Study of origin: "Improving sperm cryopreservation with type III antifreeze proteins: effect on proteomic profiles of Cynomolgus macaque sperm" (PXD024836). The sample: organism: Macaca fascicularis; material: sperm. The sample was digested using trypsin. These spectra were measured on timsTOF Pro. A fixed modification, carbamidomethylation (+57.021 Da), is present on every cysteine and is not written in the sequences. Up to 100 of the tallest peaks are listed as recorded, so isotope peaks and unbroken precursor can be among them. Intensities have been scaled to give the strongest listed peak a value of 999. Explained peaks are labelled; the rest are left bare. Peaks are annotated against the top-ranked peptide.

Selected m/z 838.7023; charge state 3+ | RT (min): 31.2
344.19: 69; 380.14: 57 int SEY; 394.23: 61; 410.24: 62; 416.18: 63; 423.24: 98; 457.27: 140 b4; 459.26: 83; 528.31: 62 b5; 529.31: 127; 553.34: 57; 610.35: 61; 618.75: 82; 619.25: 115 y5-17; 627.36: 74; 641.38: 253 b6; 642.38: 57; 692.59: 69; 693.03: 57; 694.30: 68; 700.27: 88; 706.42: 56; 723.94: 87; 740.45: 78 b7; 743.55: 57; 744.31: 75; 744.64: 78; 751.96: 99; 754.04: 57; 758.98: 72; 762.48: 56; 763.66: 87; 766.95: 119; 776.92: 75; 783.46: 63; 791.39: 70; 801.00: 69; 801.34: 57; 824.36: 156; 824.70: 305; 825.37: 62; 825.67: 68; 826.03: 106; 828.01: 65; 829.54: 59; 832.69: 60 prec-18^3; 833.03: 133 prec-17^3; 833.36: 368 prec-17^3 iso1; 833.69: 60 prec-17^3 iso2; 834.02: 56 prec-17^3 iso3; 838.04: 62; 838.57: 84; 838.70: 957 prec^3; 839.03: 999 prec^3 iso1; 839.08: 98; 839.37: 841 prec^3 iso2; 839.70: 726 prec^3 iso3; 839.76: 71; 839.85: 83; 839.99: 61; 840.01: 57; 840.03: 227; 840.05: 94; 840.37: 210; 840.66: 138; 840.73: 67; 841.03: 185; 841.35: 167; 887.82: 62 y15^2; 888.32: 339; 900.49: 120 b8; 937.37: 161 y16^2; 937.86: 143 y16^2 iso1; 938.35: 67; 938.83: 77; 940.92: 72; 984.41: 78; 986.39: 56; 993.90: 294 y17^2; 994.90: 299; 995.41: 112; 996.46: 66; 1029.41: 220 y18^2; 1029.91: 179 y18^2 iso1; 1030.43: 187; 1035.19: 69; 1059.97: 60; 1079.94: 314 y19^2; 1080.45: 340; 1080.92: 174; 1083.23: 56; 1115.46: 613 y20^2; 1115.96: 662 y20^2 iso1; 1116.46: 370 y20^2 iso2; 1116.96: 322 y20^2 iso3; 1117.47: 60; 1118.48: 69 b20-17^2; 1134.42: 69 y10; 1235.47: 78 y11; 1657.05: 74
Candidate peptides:
1. (carb)-IKATALVCSEYTCSGHGVCDSR: very low, 20%
2. IK(carb)ATALVCSEYTCSGHGVCDSR: very low, 20%